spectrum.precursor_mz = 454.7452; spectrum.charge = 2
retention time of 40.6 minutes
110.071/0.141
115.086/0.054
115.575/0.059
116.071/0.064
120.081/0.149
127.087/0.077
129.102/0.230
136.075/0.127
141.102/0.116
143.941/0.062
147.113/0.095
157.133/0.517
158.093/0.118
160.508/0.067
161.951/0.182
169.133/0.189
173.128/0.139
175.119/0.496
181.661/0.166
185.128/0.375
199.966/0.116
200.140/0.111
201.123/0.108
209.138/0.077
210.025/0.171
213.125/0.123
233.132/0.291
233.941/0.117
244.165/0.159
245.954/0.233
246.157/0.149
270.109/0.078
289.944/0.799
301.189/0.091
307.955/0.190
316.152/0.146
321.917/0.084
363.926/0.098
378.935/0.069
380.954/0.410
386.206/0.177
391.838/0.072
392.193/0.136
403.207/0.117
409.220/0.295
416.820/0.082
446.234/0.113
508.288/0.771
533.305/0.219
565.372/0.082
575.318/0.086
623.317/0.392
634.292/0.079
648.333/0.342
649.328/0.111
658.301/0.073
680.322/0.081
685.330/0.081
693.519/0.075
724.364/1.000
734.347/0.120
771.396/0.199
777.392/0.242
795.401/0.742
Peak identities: 724.364 (y6+) | 508.288 (y4+) | 795.401 (y7+) | 157.133 (a2+) | 175.119 (y1+) | 623.317 (y5+) | 185.128 (b2+) | 409.220 (y3+) | 777.392 (y7-H2O+) | 246.157 (y2+) | 316.152 (internal TDV) | 392.193 (y3-NH3+) | 136.075 (imm(Y)) | 158.093 (y1-NH3+) | 446.234 (p-NH3++)
Candidate: IATDVYAR (confidence 0.99)
Modifications: none
Mass error: -0.5 ppm
Matched intensity: 44%
Bond coverage: 7 of 7
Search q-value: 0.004
Protein: Leucine--tRNA ligase (leuS, P9WFV1)
Organism: Mycobacterium tuberculosis
Termini: one end was not made by the enzyme
Order taken from the database: none

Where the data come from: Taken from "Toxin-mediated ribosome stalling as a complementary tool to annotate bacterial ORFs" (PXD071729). The sample comes from Mycobacterium tuberculosis H37Rv. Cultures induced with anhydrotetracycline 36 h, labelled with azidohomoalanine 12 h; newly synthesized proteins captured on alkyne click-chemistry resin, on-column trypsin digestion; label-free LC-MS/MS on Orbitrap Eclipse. Proteins were subjected to digestion with trypsin. For these measurements the instrument was Orbitrap Eclipse.